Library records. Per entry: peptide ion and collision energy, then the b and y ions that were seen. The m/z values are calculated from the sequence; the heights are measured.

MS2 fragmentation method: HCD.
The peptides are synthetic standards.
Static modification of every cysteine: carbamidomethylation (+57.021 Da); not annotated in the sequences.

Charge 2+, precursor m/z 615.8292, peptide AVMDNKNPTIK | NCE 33
147.113,84 = y1;
171.113,100 = b2;
260.197,29 = y2;
458.297,70 = y4;
465.256,28 = y8(2+);
530.776,84 = y9(2+);
572.340,38 = y5;
700.435,15 = y6;
773.361,29 = b7;
814.478,25 = y7;
929.505,88 = y8;
971.461,19 = b9;
1060.546,92 = y9

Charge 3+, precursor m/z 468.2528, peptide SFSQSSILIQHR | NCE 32
175.119,37 = y1;
235.108,37 = b2;
277.164,5 = y4(2+);
312.178,29 = y2;
322.140,3 = b3;
333.706,9 = y5(2+);
433.764,6 = y7(2+);
440.236,74 = y3;
450.198,5 = b4;
477.280,25 = y8(2+);
537.230,2 = b5;
541.309,5 = y9(2+);
553.320,86 = y4;
584.825,28 = y10(2+);
666.405,100 = y5;
779.489,25 = y6;
866.521,33 = y7;
953.553,93 = y8

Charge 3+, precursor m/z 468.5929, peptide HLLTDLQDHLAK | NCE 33
147.113,25 = y1;
218.150,18 = y2;
234.650,7 = y4(2+);
251.150,100 = b2;
292.164,4 = y5(2+);
331.234,15 = y3;
356.193,2 = y6(2+);
364.234,19 = b3;
412.735,9 = y7(2+);
465.282,8 = b4;
468.293,26 = y4;
470.248,4 = y8(2+);
520.772,7 = y9(2+);
537.272,20 = b9(2+);
577.314,6 = y10(2+);
580.309,95 = b5;
583.320,33 = y5;
593.814,5 = b10(2+);
629.333,4 = b11(2+);
633.856,1 = y11(2+);
693.393,18 = b6;
711.378,24 = y6;
821.452,2 = b7;
824.462,8 = y7;
936.479,15 = b8;
939.489,9 = y8;
1040.537,10 = y9;
1153.621,1 = y10

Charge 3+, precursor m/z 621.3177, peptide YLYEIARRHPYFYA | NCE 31
253.118,5 = y2;
277.155,9 = b2;
590.804,1 = y9(2+);
601.825,2 = b9(2+);
647.346,5 = y10(2+);
660.303,2 = y5;
711.867,10 = y11(2+);
731.883,8 = b11(2+);
793.399,100 = y12(2+);
805.417,19 = b12(2+);
849.941,29 = y13(2+);
886.949,3 = b13(2+)

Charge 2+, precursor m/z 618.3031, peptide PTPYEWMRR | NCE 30
175.119,24 = y1;
199.108,12 = b2;
519.253,100 = y7(2+);
569.777,18 = y8(2+);
648.340,6 = y4;
1037.499,18 = y7;
1061.487,6 = b8

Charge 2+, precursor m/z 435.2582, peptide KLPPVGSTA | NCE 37
191.103,87 = y2;
242.186,32 = b2;
339.239,29 = b3;
436.292,39 = b4;
531.277,42 = y6;
535.360,13 = b5;
592.382,19 = b6;
628.330,100 = y7;
679.414,19 = b7

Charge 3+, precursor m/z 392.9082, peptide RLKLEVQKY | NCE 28
182.081,100 = y1;
199.647,2 = b3(2+);
256.189,45 = b4(2+);
269.155,5 = y4(2+);
270.192,28 = b2;
310.176,45 = y2;
320.711,25 = b5(2+);
370.245,25 = b6(2+);
390.219,5 = y6(2+);
398.287,70 = b3;
434.274,17 = b7(2+);
438.235,11 = y3;
498.322,33 = b8(2+);
511.371,11 = b4;
537.303,20 = y4;
640.414,18 = b5;
666.346,14 = y5;
739.482,12 = b6;
779.430,2 = y6;
867.541,22 = b7

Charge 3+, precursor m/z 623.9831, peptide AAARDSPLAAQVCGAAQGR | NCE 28
143.081,3 = b2;
175.119,3 = y1;
232.140,9 = y2;
335.169,7 = b7(2+);
360.166,14 = y7(2+);
391.711,17 = b8(2+);
409.701,7 = y8(2+);
427.230,49 = b9(2+);
431.236,14 = y4;
462.749,33 = b10(2+);
473.730,3 = y9(2+);
502.273,8 = y5;
509.248,1 = y10(2+);
526.778,20 = b11(2+);
559.295,45 = y6;
572.279,5 = b6;
576.312,9 = b12(2+);
719.325,100 = y7;
782.416,29 = b8;
818.394,47 = y8;
853.453,40 = b9;
924.490,26 = b10;
946.452,12 = y9;
1017.489,5 = y10;
1052.548,22 = b11;
1088.527,2 = y11;
1151.617,7 = b12

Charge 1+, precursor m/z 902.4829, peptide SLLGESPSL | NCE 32
201.123,29 = b2;
219.134,15 = y2;
314.207,13 = b3;
316.187,100 = y3;
371.229,8 = b4;
403.219,49 = y4;
500.271,8 = b5;
587.304,9 = b6;
684.356,6 = b7;
702.367,13 = y7